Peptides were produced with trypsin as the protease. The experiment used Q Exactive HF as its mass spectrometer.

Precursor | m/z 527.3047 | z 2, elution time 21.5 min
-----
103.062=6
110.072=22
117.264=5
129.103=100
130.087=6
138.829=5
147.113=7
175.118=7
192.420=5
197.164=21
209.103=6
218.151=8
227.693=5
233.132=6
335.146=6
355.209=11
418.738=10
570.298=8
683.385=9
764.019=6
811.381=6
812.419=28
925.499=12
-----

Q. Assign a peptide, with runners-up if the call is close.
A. KIEISQHAK
P(correct): 0.99

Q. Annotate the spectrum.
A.
110.072,imm H
129.103,y1-H2O
130.087,y1-NH3
147.113,y1
218.151,y2
355.209,y3
418.738,b7++
570.298,y5
683.385,y6
812.419,y7
925.499,y8

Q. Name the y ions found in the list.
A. y1, y2, y3, y5, y6, y7 and y8.

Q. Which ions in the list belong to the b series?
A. b7.